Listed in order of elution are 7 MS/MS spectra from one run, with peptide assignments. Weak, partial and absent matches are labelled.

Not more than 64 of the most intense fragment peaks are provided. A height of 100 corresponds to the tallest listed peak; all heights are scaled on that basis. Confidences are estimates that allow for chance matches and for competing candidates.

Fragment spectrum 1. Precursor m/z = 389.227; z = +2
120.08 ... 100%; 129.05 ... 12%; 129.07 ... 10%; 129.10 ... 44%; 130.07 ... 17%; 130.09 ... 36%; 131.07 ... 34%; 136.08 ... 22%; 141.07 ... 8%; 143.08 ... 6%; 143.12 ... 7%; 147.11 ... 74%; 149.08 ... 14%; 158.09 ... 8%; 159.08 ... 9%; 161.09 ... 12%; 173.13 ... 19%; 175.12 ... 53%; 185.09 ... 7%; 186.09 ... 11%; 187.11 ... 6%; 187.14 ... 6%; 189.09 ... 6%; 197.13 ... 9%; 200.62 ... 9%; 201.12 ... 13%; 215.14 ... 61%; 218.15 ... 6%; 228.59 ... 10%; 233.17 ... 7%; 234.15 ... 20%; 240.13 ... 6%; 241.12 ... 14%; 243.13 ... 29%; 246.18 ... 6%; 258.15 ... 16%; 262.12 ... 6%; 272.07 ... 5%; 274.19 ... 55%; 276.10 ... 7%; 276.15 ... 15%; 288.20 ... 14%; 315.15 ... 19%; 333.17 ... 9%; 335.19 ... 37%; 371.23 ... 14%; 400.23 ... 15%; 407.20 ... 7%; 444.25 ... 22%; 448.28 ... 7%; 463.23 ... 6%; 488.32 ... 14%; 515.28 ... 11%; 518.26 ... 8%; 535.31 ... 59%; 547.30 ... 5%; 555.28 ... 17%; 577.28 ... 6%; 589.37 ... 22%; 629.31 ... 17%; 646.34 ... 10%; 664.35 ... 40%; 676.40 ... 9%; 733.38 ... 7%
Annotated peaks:
175.12,y1 +R
488.32,y4 +VLT
589.37,y5 +T
676.40,y6 +S
189.09,b2 +TS
158.09,y1-NH3
161.09,a2
Assignment: TSTVLTR
Confidence: 40%
Other candidates: TSTNKVK (20%); something unlisted (40%)

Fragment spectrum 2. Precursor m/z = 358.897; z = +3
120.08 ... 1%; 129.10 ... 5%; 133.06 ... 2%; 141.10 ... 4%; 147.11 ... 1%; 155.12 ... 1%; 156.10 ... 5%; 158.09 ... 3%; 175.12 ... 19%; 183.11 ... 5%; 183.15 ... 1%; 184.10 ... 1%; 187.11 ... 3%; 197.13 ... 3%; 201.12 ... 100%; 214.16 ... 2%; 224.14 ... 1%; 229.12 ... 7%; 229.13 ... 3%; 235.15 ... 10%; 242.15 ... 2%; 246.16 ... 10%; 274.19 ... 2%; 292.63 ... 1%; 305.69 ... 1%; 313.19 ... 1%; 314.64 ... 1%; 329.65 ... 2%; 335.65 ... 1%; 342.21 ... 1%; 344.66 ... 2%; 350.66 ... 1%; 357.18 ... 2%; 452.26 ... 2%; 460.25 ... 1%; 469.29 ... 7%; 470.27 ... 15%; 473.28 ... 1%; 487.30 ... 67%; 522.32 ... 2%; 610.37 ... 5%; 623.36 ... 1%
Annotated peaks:
175.12,y1 +R
522.32,y4 +PLH
623.36,y5 +T
158.09,y1-NH3
Assignment: IKPLTPLHR
Confidence: 90%
Modified residues: none | Monoisotopic mass: 1073.6709 Da | Cleavages seen: 3 of 8 | Source protein: Centrosome-associated protein 350 (CEP350, Q5VT06) | Protein's organism: Homo sapiens

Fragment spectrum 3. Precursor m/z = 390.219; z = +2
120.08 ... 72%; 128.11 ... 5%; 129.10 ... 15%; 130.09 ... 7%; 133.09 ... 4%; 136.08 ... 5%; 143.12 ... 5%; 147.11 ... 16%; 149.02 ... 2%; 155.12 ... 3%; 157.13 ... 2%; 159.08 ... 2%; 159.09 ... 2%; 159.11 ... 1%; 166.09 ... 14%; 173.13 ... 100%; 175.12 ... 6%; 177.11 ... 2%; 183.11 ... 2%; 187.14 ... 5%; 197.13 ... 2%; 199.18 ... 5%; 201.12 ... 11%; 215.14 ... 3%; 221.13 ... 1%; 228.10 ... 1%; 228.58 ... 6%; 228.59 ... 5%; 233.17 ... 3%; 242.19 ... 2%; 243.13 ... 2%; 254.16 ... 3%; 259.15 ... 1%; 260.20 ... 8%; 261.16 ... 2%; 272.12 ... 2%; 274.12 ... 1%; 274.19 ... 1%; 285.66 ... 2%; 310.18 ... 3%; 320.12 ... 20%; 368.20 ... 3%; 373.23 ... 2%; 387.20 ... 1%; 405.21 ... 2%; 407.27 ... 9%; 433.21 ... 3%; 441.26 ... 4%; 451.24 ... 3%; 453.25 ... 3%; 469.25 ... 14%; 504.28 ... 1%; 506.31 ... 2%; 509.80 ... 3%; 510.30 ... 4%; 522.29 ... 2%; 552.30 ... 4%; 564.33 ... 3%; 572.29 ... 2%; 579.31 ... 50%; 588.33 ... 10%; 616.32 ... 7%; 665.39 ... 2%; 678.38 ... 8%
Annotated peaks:
147.11,y1 +K
260.20,y2 +L
407.27,y3 +F
522.29,y4 +D
579.31,y5 +G
678.38,y6 +V
201.12,b2 +TV
129.10,y1-H2O
130.09,y1-NH3
242.19,y2-H2O
504.28,y4-H2O
183.11,b2-H2O
173.13,a2
233.17,internal-FL-CO
261.16,internal-FL
272.12,internal-VGD
320.12,internal-GDF
433.21,internal-GDFL
120.08,immonium F
Assignment: TVGDFLK
Confidence: 99%
Modified residues: none | Monoisotopic mass: 778.4225 Da | Cleavages seen: 6 of 6 | Source protein: 2'-5'-oligoadenylate synthase 3 (OAS3, Q9Y6K5) | Protein's organism: Homo sapiens

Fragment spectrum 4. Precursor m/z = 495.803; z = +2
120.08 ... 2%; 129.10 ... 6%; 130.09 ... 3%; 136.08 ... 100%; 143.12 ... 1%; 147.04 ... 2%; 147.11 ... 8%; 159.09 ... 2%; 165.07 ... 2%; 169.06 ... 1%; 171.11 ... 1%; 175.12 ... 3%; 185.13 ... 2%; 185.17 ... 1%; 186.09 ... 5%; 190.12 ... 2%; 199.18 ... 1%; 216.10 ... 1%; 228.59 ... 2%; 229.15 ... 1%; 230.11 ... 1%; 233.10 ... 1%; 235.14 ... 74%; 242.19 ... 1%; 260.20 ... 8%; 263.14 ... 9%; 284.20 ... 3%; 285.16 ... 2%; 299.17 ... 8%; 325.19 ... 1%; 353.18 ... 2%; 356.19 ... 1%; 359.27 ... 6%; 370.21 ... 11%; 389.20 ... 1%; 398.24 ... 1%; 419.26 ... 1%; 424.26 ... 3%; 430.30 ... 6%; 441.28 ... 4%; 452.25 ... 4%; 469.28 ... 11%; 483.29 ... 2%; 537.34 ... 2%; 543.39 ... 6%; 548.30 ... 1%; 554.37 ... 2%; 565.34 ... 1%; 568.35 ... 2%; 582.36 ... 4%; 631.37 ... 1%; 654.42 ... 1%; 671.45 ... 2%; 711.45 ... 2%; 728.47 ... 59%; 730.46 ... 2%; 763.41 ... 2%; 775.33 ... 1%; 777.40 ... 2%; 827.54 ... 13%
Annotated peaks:
147.11,y1 +K
260.20,y2 +L
359.27,y3 +V
430.30,y4 +A
543.39,y5 +L
671.45,y6 +Q
728.47,y7 +G
827.54,y8 +V
263.14,b2 +YV
129.10,y1-H2O
130.09,y1-NH3
242.19,y2-H2O
654.42,y6-NH3
711.45,y7-NH3
235.14,a2
143.12,internal-AV-CO
171.11,internal-AV
185.13,internal-LA
186.09,internal-GQ
284.20,internal-LAV
285.16,internal-VGQ
299.17,internal-GQL
370.21,internal-GQLA
398.24,internal-VGQL
136.08,immonium Y
Assignment: YVGQLAVLK
Confidence: 99%
Modified residues: none | Monoisotopic mass: 989.5910 Da | Cleavages seen: 8 of 8 | Source protein: Kinesin-like protein KIF14 (KIF14, Q15058) | Protein's organism: Homo sapiens

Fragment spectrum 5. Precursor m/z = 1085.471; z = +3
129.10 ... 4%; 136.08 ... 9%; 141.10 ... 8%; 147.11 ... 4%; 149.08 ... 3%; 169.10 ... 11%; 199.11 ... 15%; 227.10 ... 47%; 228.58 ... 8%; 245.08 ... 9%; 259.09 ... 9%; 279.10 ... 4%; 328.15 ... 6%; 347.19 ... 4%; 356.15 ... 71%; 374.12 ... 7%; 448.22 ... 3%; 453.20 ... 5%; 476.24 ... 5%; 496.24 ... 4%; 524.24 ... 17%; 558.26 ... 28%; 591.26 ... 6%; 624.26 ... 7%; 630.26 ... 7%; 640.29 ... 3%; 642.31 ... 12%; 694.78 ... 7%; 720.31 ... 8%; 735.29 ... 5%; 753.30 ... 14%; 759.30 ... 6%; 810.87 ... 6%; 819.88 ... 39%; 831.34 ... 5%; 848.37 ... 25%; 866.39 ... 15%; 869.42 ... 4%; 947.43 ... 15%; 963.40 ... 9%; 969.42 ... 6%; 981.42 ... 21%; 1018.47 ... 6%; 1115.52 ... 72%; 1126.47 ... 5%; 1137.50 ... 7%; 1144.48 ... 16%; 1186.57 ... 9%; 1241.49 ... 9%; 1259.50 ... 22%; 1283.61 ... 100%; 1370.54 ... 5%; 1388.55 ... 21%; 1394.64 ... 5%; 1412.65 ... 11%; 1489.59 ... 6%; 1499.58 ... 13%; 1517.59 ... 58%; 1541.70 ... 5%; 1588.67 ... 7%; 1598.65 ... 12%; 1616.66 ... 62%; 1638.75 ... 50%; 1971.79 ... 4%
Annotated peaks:
147.11,y1 +K
347.19,y3 +AE
476.24,y4 +E
591.26,y5 +D
720.31,y6 +E
848.37,y7 +Q
947.43,y8 +V
1018.47,y9 +A
1115.52,y10 +P
558.26,y10 2+
1186.57,y11 +A
1283.61,y12 +P
642.31,y12 2+
1412.65,y13 +E
1541.70,y14 +E
1638.75,y15 +P
819.88,y15 2+
869.42,y16 2+ +V
1137.50,y20 2+
624.26,b5
753.30,b6 +E
866.39,b7 +L
981.42,b8 +D
1144.48,b9 +Y
1259.50,b10 +D
630.26,b10 2+
1388.55,b11 +E
694.78,b11 2+
1517.59,b12 +E
759.30,b12 2+
1616.66,b13 +V
1971.79,b16 +PEE
129.10,y1-H2O
831.34,y7-NH3
1394.64,y13-H2O
810.87,y15-H2O 2+
735.29,b6-H2O
963.40,b8-H2O
1126.47,b9-H2O
1241.49,b10-H2O
1370.54,b11-H2O
1499.58,b12-H2O
1598.65,b13-H2O
1489.59,a12
1588.67,a13
141.10,internal-PA-CO
169.10,internal-PA
199.11,internal-PE-CO
227.10,internal-PE
245.08,internal-DE
259.09,internal-EE
279.10,internal-DY
356.15,internal-PEE
374.12,internal-DEE
453.20,internal-PEEP
524.24,internal-PEEPA
640.29,internal-PAVQED
136.08,immonium Y
Assignment: ELDEHELDYDEEVPEEPAPAVQEDEAEK
Confidence: 99%
Modified residues: none | Monoisotopic mass: 3253.3946 Da | Cleavages seen: 22 of 27 | Source protein: Zinc finger CCCH domain-containing protein 18 (ZC3H18, Q86VM9) | Protein's organism: Homo sapiens

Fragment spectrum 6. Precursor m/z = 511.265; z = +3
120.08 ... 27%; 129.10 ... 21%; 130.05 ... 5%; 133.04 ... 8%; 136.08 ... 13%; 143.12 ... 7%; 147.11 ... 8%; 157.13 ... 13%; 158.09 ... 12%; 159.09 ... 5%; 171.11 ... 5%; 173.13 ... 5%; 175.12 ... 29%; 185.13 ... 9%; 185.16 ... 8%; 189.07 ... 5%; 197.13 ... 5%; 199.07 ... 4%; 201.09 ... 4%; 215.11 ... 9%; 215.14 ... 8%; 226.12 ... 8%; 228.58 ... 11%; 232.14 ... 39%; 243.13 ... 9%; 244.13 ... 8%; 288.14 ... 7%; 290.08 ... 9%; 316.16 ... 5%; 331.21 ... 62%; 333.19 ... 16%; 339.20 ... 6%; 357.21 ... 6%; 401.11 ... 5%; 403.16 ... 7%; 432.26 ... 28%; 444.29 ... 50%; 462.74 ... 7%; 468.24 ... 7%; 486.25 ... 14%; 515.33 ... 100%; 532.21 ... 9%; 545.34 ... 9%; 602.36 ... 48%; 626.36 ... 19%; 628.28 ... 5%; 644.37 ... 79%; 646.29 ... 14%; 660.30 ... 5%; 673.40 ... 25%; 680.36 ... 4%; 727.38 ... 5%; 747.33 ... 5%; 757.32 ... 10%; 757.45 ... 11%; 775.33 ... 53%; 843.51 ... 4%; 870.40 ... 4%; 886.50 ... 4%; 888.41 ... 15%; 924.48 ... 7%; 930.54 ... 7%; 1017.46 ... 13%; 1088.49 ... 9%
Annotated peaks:
175.12,y1 +R
232.14,y2 +G
331.21,y3 +V
444.29,y4 +L
515.33,y5 +A
644.37,y6 +E
757.45,y7 +L
886.50,y8 +E
244.13,b2 +DK
357.21,b3 +L
486.25,b4 +E
646.29,b5 +C(cam)
775.33,b6 +E
888.41,b7 +L
1017.46,b8 +E
1088.49,b9 +A
158.09,y1-NH3
215.11,y2-NH3
626.36,y6-H2O
226.12,b2-H2O
339.20,b3-H2O
468.24,b4-H2O
628.28,b5-H2O
757.32,b6-H2O
870.40,b7-H2O
747.33,a6
157.13,internal-AL-CO
185.13,internal-AL
201.09,internal-EA
215.14,internal-LE-CO
243.13,internal-LE
290.08,internal-EC(cam)
403.16,internal-LEC(cam)
532.21,internal-LEC(cam)E
133.04,immonium C(cam)
Assignment: DKLEC(cam)ELEALVGR
Confidence: 99%
Modified residues: carbamidomethylation on C5 | Monoisotopic mass: 1530.7712 Da | Cleavages seen: 11 of 12 | Source protein: Centrosomal protein of 57 kDa (CEP57, Q86XR8) | Protein's organism: Homo sapiens

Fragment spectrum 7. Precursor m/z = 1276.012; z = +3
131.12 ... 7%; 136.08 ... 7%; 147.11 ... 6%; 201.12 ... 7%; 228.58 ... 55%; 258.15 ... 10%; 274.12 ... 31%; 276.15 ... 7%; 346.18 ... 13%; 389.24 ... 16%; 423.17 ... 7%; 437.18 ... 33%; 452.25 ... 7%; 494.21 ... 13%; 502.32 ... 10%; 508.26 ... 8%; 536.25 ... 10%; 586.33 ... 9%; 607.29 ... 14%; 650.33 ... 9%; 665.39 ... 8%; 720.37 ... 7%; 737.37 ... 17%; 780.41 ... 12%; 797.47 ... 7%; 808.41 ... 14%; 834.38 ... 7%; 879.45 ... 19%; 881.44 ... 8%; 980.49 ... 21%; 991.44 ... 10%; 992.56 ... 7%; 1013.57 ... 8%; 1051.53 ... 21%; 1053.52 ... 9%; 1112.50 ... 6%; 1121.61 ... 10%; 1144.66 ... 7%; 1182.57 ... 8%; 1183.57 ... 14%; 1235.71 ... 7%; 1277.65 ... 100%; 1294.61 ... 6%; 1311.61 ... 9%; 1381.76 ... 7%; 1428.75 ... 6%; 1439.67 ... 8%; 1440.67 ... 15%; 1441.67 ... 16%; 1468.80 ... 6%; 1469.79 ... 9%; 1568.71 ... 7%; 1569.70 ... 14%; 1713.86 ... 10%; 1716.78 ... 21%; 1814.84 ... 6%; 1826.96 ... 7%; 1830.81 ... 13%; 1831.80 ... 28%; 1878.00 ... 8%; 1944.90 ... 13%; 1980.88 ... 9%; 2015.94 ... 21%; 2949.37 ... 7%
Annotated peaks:
147.11,y1 +K
276.15,y2 +E
389.24,y3 +L
502.32,y4 +I
665.39,y5 +Y
780.41,y6 +D
992.56,y8 +LV
1121.61,y9 +E
1381.76,y11 +FL
1468.80,y12 +S
797.47,b7
1144.66,b10 +SFL
258.15,y2-H2O
1013.57,b9-H2O
136.08,immonium Y
1469.79,y12 isotope
Assignment: LISLEQLSFLVLDEADTLLDESFLELVDYILEK
Confidence: 90%
Modified residues: none | Monoisotopic mass: 3825.0115 Da | Cleavages seen: 12 of 32 | Source protein: Probable ATP-dependent RNA helicase DDX28 (DDX28, Q9NUL7) | Protein's organism: Homo sapiens
Probably mixed in: LC(cam)YVALDFEQEMATAASSSSLEK, charge 2, m/z 1275.59; its peaks: b2 274.12, b3 437.18, b4 536.25, b5 607.29, y6 650.33, b6 720.37, y7 737.37, y8 808.41, y10 980.49, y11 1051.53, y12 1182.57, y13 1311.61, y14 1439.67, y15 1568.71, y17 1830.81

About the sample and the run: Derived from Homo sapiens. Recorded for this sample: material: stress granule immunoprecipitate; genotype: FUS wild type; treatment: anti-GFP pull-down (GFP-G3BP1); stress: sodium arsenite 0.5 mM. Digest: trypsin. The fragmentation method was HCD, and the measurements were made on Orbitrap Exploris 480.